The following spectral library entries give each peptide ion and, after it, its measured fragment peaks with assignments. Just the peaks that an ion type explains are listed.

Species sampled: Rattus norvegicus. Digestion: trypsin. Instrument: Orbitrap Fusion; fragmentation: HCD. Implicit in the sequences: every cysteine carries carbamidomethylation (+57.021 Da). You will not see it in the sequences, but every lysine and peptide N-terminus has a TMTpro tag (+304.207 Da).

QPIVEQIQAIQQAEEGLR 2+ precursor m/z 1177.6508
158.0923	23	y(1)-NH3+
175.1188	94	y(1)+
183.1492	51	internal-PI-CO
211.1440	68	internal-PI
258.1081	24	internal-EQ
259.0921	24	internal-EE
305.2142	234	tag ion
310.2121	23	internal-PIV
313.1866	31	internal-IQA
345.2242	129	y(3)+
357.1768	34	internal-VEQ
405.2778	357	a(1)+
433.2726	999	b(1)+
439.2551	28	internal-PIVE
474.2668	69	y(4)+
530.3257	78	b(2)+
567.3127	57	internal-PIVEQ
603.3085	24	y(5)+
615.4138	109	a(3)+
643.4088	215	b(3)+
674.3453	40	y(6)+
680.3970	22	internal-PIVEQI
742.4774	64	b(4)+
802.4048	49	y(7)+
871.5193	60	b(5)+
930.4601	64	y(8)+
999.5765	81	b(6)+
1043.5469	54	y(9)+
1112.6584	41	b(7)+
1114.5835	63	y(10)+
1225.6129	27	y(11)-NH3+
1242.6418	68	y(11)+
1243.6459	74	y(11)+ 13C
1355.7255	55	y(12)+
1356.7295	61	y(12)+ 13C
1483.7839	54	y(13)+
1612.8198	32	y(14)+
1711.8948	36	y(15)+
1712.8962	63	y(15)+ 13C
1922.0388	48	y(17)+
Confidence: secure, 99%